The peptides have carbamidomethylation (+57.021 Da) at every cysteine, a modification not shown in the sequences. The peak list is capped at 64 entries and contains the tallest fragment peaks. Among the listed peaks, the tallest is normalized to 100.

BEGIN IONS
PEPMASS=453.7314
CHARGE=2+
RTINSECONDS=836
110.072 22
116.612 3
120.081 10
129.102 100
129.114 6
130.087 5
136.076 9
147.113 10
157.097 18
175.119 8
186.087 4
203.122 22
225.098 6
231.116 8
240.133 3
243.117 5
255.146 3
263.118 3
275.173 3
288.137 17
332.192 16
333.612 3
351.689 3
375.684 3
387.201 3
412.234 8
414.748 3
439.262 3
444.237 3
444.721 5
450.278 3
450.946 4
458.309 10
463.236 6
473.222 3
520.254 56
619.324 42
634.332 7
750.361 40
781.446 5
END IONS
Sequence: GVMVGMGQK (confidence 99%)
PTMs: none; Calculated monoisotopic mass: 905.4463 Da; Mass error: +2.2 ppm; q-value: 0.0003
Peak assignments: 129.102 is a(2) | 130.087 is y(1)-NH3 | 147.113 is y(1) | 157.097 is b(2) | 186.087 is int(GQ) | 203.122 is int(VM-CO) | 231.116 is int(VM) | 275.173 is y(2) | 288.137 is b(3) | 332.192 is y(3) | 375.684 is y(7)++ | 387.201 is b(4) | 444.721 is prec-H2O++ | 463.236 is y(4) | 520.254 is y(5) | 619.324 is y(6) | 750.361 is y(7)

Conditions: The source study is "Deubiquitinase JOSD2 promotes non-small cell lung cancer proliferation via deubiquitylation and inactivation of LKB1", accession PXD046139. Source species: Homo sapiens. The sample: material: cell lysate affinity pull-down. Protease for the digest: trypsin. Instrument: Q Exactive Plus (fragmentation by HCD).